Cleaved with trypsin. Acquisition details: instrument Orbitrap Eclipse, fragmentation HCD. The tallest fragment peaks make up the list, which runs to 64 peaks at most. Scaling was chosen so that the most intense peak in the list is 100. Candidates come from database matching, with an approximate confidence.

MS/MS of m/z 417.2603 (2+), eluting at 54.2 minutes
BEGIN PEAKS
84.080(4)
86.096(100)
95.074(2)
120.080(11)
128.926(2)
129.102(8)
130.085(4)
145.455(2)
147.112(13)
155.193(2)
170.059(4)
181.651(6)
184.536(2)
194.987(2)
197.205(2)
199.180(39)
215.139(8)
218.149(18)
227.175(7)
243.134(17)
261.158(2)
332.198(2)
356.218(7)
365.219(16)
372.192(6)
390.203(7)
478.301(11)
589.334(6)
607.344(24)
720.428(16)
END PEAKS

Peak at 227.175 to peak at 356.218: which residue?
A difference of 129.043 is observed; it matches glutamate (E), residue mass 129.043.

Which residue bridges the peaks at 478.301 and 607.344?
They sit 129.043 apart, and that matches glutamate (E) (residue mass 129.043).

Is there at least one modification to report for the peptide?
The answer is no.

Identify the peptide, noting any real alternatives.
LLELFAK - very strong

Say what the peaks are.
86.096 = immonium L/I | 199.180 = a2 | 607.344 = y5 | 218.149 = y2 | 243.134 = internal-LE | 720.428 = y6 | 365.219 = y3 | 147.112 = y1 | 120.080 = immonium F | 478.301 = y4 | 129.102 = y1-H2O | 215.139 = internal-LE-CO | 356.218 = b3 | 227.175 = b2 | 390.203 = internal-ELF | 589.334 = y5-H2O | 372.192 = internal-ELF-H2O | 130.085 = y1-NH3 | 84.080 = immonium K-NH3 | 261.158 = internal-LF | 332.198 = internal-LFA

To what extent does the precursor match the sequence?
Since the calculated m/z is 417.2602, the error works out to +0.2 ppm.

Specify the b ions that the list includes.
b2 and b3.

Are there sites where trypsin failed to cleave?
It has none.

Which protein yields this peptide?
Bet v I/Major latex protein domain-containing protein (At1g23130, A0A5S9VMU6), residues 141 to 147; number of other genes with the same peptide: 1.